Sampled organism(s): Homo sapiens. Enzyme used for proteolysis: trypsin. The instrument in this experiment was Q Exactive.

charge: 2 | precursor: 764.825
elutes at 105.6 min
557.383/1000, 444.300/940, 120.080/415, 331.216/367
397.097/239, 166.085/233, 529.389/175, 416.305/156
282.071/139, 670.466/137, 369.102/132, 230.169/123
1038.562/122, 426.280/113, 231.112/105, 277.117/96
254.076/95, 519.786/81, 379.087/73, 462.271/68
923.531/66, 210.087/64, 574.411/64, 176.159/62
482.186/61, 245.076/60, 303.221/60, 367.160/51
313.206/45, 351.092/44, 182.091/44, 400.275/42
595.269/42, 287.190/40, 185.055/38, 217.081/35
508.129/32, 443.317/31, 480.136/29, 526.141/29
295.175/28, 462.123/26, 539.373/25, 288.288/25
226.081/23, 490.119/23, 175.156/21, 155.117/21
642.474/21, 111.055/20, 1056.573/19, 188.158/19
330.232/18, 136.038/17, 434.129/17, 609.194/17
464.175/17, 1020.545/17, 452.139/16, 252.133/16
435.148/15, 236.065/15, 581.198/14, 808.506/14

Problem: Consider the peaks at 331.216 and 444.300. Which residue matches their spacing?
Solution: Difference 113.084, in line with leucine or isoleucine (L/I) (residue mass 113.084).

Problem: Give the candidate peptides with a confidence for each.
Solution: [TMT6plex]-TLLLS[Phospho]S[Phospho]DDEF (almost certain, 98%)

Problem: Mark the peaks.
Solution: Imm-F at 120.080 | y1 at 166.085 | int. DE-CO at 217.081 | cleaved tag at 230.169 | int. DE at 245.076 | y2-H2O at 277.117 | a1 at 303.221 | b1 at 331.216 | a2 at 416.305 | b2 at 444.300 | a3 at 529.389 | b3-H2O at 539.373 | b3 at 557.383 | a4 at 642.474 | b4 at 670.466